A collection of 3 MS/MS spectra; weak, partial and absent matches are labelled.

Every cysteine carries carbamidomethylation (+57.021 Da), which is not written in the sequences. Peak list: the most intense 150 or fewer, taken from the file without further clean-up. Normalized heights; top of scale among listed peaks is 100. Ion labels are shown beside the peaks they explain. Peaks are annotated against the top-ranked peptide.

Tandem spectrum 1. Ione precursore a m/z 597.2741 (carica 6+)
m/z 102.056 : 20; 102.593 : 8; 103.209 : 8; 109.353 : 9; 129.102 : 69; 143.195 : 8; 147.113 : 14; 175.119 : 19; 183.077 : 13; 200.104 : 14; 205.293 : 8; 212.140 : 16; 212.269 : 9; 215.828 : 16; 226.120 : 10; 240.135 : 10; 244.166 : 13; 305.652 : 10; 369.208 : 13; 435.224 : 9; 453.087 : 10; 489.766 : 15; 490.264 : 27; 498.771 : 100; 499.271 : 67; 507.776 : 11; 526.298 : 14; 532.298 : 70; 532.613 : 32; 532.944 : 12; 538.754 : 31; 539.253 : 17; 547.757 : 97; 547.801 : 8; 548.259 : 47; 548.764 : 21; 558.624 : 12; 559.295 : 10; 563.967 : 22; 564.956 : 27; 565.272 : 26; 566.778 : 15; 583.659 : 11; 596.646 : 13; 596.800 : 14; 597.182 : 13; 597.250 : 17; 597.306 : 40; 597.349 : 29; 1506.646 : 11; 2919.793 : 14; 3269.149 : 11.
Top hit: no confident match

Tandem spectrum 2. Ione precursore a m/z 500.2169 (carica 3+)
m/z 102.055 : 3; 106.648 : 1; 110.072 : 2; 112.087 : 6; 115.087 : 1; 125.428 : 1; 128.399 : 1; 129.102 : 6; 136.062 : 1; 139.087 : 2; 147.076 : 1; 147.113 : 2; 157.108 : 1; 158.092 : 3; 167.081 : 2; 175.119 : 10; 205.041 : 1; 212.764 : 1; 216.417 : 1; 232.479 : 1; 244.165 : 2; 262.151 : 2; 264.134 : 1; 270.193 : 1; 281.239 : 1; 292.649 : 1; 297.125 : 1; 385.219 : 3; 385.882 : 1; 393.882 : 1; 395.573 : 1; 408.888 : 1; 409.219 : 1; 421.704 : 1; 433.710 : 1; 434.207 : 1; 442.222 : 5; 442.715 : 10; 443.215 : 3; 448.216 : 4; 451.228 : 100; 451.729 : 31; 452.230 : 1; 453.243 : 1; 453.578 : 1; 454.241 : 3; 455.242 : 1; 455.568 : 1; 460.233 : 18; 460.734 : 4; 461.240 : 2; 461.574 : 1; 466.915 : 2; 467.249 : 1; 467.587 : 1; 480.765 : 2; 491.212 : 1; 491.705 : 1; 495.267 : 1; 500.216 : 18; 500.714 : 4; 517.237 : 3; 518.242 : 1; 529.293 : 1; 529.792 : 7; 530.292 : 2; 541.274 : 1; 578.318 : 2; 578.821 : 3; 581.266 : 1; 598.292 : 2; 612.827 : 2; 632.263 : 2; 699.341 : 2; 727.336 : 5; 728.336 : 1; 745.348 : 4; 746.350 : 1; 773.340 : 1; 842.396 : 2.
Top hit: unassigned

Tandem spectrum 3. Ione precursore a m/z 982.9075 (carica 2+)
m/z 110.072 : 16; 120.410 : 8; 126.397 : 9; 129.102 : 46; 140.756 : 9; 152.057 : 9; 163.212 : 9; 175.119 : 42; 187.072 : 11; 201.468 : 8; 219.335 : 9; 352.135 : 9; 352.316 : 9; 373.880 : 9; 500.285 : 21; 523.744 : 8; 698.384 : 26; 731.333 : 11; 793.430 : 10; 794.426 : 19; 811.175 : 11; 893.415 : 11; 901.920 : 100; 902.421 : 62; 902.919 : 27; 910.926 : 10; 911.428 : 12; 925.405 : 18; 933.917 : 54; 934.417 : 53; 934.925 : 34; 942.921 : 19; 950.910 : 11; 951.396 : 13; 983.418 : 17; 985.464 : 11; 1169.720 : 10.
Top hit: not identified

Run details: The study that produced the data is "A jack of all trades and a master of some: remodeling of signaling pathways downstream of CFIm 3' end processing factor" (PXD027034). Organism(s): Homo sapiens. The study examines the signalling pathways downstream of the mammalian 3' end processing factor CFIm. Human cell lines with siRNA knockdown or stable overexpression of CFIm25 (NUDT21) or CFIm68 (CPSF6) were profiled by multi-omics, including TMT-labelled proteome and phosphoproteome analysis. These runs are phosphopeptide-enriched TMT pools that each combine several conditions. Instrument = Q Exactive HF.